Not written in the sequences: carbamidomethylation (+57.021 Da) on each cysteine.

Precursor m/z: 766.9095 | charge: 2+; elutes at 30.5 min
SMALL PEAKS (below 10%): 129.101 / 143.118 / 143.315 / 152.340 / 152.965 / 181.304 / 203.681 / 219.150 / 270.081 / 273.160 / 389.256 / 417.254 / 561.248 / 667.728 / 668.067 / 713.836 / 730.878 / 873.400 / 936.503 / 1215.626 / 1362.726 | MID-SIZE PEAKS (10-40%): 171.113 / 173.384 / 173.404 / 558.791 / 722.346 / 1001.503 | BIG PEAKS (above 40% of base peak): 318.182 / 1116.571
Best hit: AVFVPNASYSGPVKP 0.60
Observed mass: 1531.804 Da
Interpreted peaks: 1116.571: y11, 558.791: y11++, 1215.626: y12, 1362.726: y13, 171.113: b2, 318.182: b3, 417.254: b4, 1001.503: y10-H2O, 143.118: a2, 389.256: a4

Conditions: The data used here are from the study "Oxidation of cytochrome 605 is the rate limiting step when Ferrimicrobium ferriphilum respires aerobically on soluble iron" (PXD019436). Biological source: Ferrimicrobium acidiphilum DSM 19497. The digesting enzyme was trypsin. Mass spectrometer Orbitrap Fusion, fragmentation HCD.